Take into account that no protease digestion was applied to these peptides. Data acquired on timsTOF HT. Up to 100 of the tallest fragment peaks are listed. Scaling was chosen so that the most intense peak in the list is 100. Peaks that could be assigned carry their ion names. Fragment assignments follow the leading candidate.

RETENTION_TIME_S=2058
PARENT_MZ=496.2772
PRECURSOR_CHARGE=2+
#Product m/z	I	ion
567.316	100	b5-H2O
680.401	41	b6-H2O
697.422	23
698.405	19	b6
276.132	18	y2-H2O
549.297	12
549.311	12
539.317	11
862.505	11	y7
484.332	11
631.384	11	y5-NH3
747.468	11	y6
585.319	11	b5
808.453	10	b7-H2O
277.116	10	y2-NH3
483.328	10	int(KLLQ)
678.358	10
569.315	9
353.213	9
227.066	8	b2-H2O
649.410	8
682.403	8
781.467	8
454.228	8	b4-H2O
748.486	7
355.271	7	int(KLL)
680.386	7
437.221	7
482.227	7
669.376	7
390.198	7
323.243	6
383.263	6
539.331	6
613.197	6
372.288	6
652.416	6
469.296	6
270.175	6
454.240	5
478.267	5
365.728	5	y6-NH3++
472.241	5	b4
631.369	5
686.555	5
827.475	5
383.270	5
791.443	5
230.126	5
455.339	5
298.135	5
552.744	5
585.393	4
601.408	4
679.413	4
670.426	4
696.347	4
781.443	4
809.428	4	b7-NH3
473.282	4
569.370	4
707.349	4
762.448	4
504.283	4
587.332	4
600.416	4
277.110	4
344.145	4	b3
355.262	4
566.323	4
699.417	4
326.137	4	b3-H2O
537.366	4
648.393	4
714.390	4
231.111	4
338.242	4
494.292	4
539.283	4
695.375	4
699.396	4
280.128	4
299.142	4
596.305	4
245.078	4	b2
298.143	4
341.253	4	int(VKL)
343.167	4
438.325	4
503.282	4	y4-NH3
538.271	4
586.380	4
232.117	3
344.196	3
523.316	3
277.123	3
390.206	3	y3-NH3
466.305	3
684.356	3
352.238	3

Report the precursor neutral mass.
990.540 Da, i.e. (m/z − 1.00728) × 2.

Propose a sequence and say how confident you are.
EDVKLLQF
Match confidence: 99%
Other candidates: none

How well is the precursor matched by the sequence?
The error is +1.3 ppm, given a calculated m/z of 496.2766.

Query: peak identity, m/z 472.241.
The signal at m/z 472.241 is annotated b4: the first 4 residues (EDVK), charge 1+.

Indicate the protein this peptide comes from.
DNA-directed RNA polymerase II subunit RPB1 (Polr2a, P08775), residues 305 to 312.

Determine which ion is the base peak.
That's b5-H2O at m/z 567.316, in other words the first 5 residues (EDVKL), charge 1+ after loss of water.